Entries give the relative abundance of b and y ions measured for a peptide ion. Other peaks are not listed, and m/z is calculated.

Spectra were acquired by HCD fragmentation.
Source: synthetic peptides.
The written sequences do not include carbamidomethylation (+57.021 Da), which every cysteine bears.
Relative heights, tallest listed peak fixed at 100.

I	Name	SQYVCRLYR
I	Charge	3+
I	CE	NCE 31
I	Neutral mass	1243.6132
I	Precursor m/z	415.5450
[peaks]
175.119 = 10 y1+
216.098 = 11 b2+
304.187 = 2 y4++
338.182 = 3 y2+
384.203 = 12 y5++
433.737 = 23 y6++
451.266 = 5 y3+
515.269 = 100 y7++
579.298 = 8 y8++
$$$$

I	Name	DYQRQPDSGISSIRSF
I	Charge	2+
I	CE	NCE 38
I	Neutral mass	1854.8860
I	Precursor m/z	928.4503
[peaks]
166.086 = 7 y1+
253.118 = 10 y2+
279.098 = 20 b2+
407.156 = 13 b3+
409.219 = 14 y3+
522.303 = 8 y4+
524.228 = 4 b9++
563.257 = 47 b4+
580.770 = 2 b10++
583.296 = 3 y11++
609.336 = 9 y5+
691.316 = 18 b5+
696.367 = 16 y6+
725.376 = 4 y13++
788.369 = 30 b6+
789.405 = 9 y14++
802.395 = 15 b14++
809.452 = 4 y7+
845.911 = 5 b15++
866.473 = 13 y8+
870.937 = 61 y15++
903.396 = 66 b7+
953.505 = 100 y9+
990.428 = 5 b8+
1047.449 = 25 b9+
1068.532 = 10 y10+
1160.533 = 7 b10+
1165.585 = 78 y11+
1247.565 = 5 b11+
1293.643 = 15 y12+
1334.597 = 9 b12+
$$$$

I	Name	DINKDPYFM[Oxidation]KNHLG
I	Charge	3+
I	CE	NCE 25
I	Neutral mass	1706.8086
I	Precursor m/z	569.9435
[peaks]
189.123 = 10 y2+
229.118 = 10 b2+
326.182 = 2 y3+
342.172 = 2 b6++
343.161 = 4 b3+
358.181 = 7 y6++
431.716 = 8 y7++
440.225 = 2 y4+
471.256 = 5 b4+
497.237 = 2 b8++
513.247 = 2 y8++
561.774 = 100 y9++
568.320 = 4 y5+
586.283 = 56 b5+
619.287 = 8 y10++
683.336 = 14 b6+
715.356 = 8 y6+
740.356 = 37 y12++
760.354 = 28 b12++
846.399 = 7 b7+
862.424 = 7 y7+
1122.540 = 2 y9+
$$$$

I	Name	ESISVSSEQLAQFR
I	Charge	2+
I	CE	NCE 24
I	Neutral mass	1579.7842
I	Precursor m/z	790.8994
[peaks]
175.119 = 7 y1+
217.082 = 10 b2+
322.187 = 19 y2+
330.166 = 7 b3+
417.198 = 11 b4+
450.246 = 22 y3+
516.266 = 5 b5+
521.283 = 29 y4+
533.270 = 2 y9++
582.804 = 2 y10++
603.298 = 2 b6+
626.320 = 4 y11++
634.367 = 14 y5+
682.862 = 5 y12++
762.426 = 16 y6+
891.468 = 13 y7+
947.432 = 2 b9+
978.500 = 28 y8+
1060.516 = 3 b10+
1065.532 = 100 y9+
1131.553 = 1 b11+
1164.601 = 17 y10+
1251.633 = 29 y11+
1364.717 = 1 y12+
$$$$

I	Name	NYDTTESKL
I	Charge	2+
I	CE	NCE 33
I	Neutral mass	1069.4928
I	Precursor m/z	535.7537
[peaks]
132.102 = 12 y1+
260.197 = 33 y2+
278.114 = 35 b2+
347.229 = 39 y3+
393.140 = 9 b3+
476.271 = 25 y4+
577.319 = 29 y5+
678.367 = 43 y6+
793.394 = 100 y7+
956.457 = 10 y8+
$$$$

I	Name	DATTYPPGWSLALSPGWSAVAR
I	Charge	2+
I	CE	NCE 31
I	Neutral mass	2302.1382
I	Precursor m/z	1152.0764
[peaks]
175.119 = 2 y1+
187.071 = 3 b2+
246.156 = 2 y2+
288.119 = 2 b3+
389.167 = 2 b4+
503.294 = 3 y5+
827.939 = 4 y16++
843.447 = 17 y8+
876.465 = 100 y17++
930.479 = 14 y9+
957.997 = 1 y18++
1043.563 = 8 y10+
1114.600 = 8 y11+
1227.684 = 4 y12+
1314.716 = 10 y13+
1500.796 = 2 y14+
1557.817 = 3 y15+
1654.870 = 9 y16+
1751.923 = 28 y17+
$$$$

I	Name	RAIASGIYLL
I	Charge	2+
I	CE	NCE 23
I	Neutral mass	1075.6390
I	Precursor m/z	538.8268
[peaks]
132.102 = 8 y1+
245.186 = 25 y2+
335.206 = 7 b7++
408.249 = 5 y3+
412.267 = 1 b4+
416.737 = 44 b8++
473.279 = 19 b9++
556.320 = 3 b6+
669.404 = 51 b7+
832.468 = 100 b8+
945.552 = 18 b9+
$$$$

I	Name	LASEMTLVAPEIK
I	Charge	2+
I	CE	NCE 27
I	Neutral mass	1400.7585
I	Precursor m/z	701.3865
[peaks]
147.113 = 8 y1+
185.128 = 37 b2+
260.197 = 16 y2+
272.160 = 15 b3+
389.239 = 2 y3+
401.203 = 14 b4+
486.292 = 94 y4+
501.289 = 3 y9++
532.244 = 9 b5+
557.329 = 90 y5+
609.326 = 2 y11++
633.291 = 12 b6+
656.398 = 90 y6+
746.375 = 8 b7+
769.482 = 54 y7+
845.444 = 9 b8+
870.529 = 100 y8+
916.481 = 6 b9+
1001.570 = 57 y9+
1130.613 = 18 y10+
1217.645 = 54 y11+
1288.682 = 10 y12+
$$$$